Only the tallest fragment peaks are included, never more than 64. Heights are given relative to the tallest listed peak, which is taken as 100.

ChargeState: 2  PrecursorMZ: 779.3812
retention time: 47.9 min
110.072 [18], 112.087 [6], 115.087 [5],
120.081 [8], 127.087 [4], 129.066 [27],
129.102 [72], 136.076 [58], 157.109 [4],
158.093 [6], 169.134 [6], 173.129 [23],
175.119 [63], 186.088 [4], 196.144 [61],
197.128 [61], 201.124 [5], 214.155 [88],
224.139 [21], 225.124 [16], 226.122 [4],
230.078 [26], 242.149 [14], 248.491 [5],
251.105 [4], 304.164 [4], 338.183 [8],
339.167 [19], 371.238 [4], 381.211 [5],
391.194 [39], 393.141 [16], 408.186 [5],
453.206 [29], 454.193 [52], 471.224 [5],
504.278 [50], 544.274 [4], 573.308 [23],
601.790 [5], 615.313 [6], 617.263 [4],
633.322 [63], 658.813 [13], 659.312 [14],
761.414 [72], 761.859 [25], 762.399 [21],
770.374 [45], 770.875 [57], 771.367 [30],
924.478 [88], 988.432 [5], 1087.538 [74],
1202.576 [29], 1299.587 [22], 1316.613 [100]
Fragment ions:
mz,ion
175.119,y1
304.164,y2
391.194,y3
504.278,y4
633.322,y5
761.414,y6
381.211,y6++
924.478,y7
1087.538,y8
544.274,y8++
1202.576,y9
601.790,y9++
1316.613,y10
658.813,y10++
242.149,b2
471.224,b4
157.109,y1-H2O
158.093,y1-NH3
615.313,y5-H2O
1299.587,y10-NH3
224.139,b2-H2O
225.124,b2-NH3
338.183,b3-H2O
339.167,b3-NH3
453.206,b4-H2O
454.193,b4-NH3
617.263,b5-NH3
214.155,a2
770.374,precursor-H2O++
770.875,precursor-NH3++
173.129,int LS-CO
201.124,int LS
230.078,int ND
393.141,int NDY
112.087,imm R-NH3
136.076,imm Y
659.312,y10++ M+1
Best candidate: QINDYYKELSER, 99%
Modified residues: none | Formula: C68H104N18O24 | Calculated mass: 1556.7471 Da | Precursor error: +0.5 ppm | Intensity explained: 75% | Backbone bonds with an ion: 10 of 11 | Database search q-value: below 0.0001 | Species: Dreissena polymorpha | Residues whose order the peaks leave open: Q1-I2

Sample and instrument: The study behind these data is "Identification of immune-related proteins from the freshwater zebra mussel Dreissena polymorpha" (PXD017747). organism=Dreissena polymorpha. Protease: trypsin. Instrument: Q Exactive HF.